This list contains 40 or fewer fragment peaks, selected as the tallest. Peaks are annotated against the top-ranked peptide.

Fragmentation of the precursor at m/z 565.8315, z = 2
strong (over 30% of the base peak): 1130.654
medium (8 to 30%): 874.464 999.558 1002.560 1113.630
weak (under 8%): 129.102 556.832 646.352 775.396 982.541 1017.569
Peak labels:
646.352 → y5
775.396 → y6 +E
874.464 → y7 +V
1002.560 → y8 +K
999.558 → b8
982.541 → b8-NH3
1130.654 → precursor
Likeliest peptide: KKVERQTEL (prob. 90%) / KKVEEKRVD (prob. 5%)
More than one peptide fits the precursor and some of the fragments.
Mods: none
Elemental formula: C48H87N15O16
Calculated mass: 1129.6455 Da
Precursor mass error: +2.6 ppm
Bonds covered: 5 of 8
Measured neutral mass: 1129.648 Da

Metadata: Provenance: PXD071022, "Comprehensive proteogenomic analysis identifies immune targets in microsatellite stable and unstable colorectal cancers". The biological material was derived from Homo sapiens. The sample: material: primary tumor tissue (colon); clinical group: colorectal adenocarcinoma; extract: HLA class I peptides (W6/32 immunoprecipitation). Undigested sample; no protease applied. MS used: Orbitrap Ascend.